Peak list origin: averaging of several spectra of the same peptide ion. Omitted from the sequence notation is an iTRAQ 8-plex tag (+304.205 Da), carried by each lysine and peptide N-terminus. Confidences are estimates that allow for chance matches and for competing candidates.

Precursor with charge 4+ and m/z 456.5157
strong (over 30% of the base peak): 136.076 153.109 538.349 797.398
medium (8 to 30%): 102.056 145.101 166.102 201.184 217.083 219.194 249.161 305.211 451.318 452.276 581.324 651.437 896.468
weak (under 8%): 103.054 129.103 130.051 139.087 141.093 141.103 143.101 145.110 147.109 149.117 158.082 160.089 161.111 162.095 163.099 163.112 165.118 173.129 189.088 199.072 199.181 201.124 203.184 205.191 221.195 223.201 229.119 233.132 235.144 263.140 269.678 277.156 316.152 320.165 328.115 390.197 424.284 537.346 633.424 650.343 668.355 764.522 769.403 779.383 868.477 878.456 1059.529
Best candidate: FESEVYILSK
Probability: 0.99
Also possible: -
Chemical formula: C71[13C]14H135N17[15N]2O24
Residues whose order the peaks leave open: none
Peaks accounted for: Imm-Y (136.08) | y(2) (538.35) | b(4) (797.40) | Imm-E (102.06) | y(1) (451.32) | b(1) (452.28) | b(5) (896.47) | internal ES (217.08) | y(3) (651.44) | internal YI-CO (249.16) | b(2) (581.32) | whole tag (305.21) | internal SEV (316.15) | internal ES-H2O (199.07) | b(3) (668.36) | b(4)-H2O (779.38) | b(3)-H2O (650.34) | internal VY-CO (235.14) | internal VY (263.14) | internal ES-CO (189.09) | internal LS (201.12) | b(6) (1059.53) | internal YI (277.16) | a(4) (769.40) | a(1) (424.28) | internal EV (229.12) | a(5) (868.48) | y(2)^2 (269.68) | b(5)-H2O (878.46) | internal LS-CO (173.13) | y(4) (764.52) | y(3)-H2O (633.42)

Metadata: The origin of the sample is Escherichia coli. Precursor fragmentation: HCD.